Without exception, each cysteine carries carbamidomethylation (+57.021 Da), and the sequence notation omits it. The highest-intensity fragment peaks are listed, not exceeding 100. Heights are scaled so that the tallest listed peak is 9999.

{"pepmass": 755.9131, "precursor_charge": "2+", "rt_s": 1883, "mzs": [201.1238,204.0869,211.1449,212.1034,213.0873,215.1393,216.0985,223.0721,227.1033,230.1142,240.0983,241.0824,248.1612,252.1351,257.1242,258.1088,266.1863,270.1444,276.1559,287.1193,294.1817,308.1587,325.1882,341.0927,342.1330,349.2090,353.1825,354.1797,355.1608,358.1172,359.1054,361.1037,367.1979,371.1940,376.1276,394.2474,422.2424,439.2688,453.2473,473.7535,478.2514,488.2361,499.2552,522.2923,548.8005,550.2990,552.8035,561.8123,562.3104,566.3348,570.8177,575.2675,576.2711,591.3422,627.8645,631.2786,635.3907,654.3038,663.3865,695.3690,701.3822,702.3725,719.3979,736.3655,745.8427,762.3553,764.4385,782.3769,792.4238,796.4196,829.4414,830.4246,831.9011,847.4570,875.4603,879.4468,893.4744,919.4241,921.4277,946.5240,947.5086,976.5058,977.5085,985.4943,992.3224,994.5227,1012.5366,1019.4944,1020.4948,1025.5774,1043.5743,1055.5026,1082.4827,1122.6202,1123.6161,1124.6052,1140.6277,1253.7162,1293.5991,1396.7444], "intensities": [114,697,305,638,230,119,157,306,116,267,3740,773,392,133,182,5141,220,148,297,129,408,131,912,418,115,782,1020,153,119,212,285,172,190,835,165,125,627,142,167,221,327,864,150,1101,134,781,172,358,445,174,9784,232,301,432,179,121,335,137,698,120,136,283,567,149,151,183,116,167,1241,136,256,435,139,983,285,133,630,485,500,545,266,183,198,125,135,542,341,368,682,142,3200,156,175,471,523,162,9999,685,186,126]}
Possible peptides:
1. EQLPPVQQLETTK [very strong, 99%]
Modified residues: none
Chemical formula: C66H111N17O23
Precursor error: +5.1 ppm
Share of listed intensity explained: 76%
Backbone bonds with an ion: 10 of 12
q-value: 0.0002
Measured neutral mass: 1509.812 Da
Order taken from the database: E1-Q2, T12-K13
Peak annotations:
248.1612	y2
349.2090	y3
478.2514	y4
591.3422	y5
719.3979	y6
847.4570	y7
946.5240	y8
1043.5743	y9
522.2923	y9^2
1140.6277	y10
570.8177	y10^2
1253.7162	y11
258.1088	b2
371.1940	b3
792.4238	b7
701.3822	y6-H2O
702.3725	y6-NH3
829.4414	y7-H2O
830.4246	y7-NH3
1122.6202	y10-H2O
561.8123	y10-H2O^2
562.3104	y10-NH3^2
240.0983	b2-H2O
241.0824	b2-NH3
353.1825	b3-H2O
230.1142	a2
211.1449	int(LP)
257.1242	int(QQ)
294.1817	int(PPV)
325.1882	int(PVQ)
422.2424	int(PPVQ)
453.2473	int(PVQQ)
499.2552	int(QQLE)
550.2990	int(PPVQQ)
566.3348	int(PVQQL)
663.3865	int(PPVQQL)
1123.6161	y10-H2O isotope

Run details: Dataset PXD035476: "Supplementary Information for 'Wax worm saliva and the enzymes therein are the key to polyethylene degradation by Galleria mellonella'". Sample origin: Galleria mellonella. Conditions of this sample: material: saliva; time: larva; medium: beeswax. Protease used: trypsin. Instrument: Q Exactive HF.